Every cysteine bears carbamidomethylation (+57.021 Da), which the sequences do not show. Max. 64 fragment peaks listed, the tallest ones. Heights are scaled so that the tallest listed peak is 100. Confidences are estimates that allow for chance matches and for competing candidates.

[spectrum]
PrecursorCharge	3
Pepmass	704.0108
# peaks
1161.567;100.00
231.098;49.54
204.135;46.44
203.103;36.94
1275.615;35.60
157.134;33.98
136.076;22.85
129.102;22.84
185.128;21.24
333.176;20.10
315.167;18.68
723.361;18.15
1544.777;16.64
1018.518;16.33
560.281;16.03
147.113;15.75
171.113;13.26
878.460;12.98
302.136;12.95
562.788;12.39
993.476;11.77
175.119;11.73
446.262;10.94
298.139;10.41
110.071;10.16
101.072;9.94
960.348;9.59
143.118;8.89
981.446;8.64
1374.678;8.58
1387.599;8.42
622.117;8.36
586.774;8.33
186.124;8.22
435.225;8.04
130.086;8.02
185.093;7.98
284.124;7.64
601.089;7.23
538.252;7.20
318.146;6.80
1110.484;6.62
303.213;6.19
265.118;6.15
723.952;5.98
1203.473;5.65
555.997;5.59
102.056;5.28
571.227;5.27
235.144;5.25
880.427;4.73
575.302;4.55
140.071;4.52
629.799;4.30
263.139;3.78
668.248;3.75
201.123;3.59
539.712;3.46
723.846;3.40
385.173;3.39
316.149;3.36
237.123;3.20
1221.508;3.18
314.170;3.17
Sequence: TEATYVAVNPADCNTTVKR
Estimated probability: 0.99
Modifications: only the fixed ones; Elemental formula: C88H144N26O32S; Theoretical neutral mass: 2109.0161 Da; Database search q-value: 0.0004; Protein match: Profilin (Q26734); Precursor neutral mass: 2109.011 Da; Residues the ladder does not order: T1-E2, T4-Y5, P10-A11, C13-V17
Identified fragments: 175.119 is y(1); 303.213 is y(2); 878.460 is y(7); 993.476 is y(8); 1161.567 is y(10); 1275.615 is y(11); 1374.678 is y(12); 723.361 is y(13)++; 1544.777 is y(14); 231.098 is b(2); 302.136 is b(3); 629.799 is y(11)-NH3++; 284.124 is b(3)-H2O; 385.173 is b(4)-H2O; 203.103 is a(2); 143.118 is VA-CO internal; 171.113 is VA internal; 201.123 is TV internal; 235.144 is YV-CO internal; 237.123 is TY-CO internal; 263.139 is YV internal; 265.118 is TY internal; 435.225 is ATYV internal; 102.056 is immonium E; 136.076 is immonium Y

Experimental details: Material from Trypanosoma brucei was analysed. Experimental condition: material: cells; time: bloodstream form. Proteins were digested with trypsin. The mass spectrometer was Q Exactive. Charge deconvolution was applied to those fragments whose charge was readable.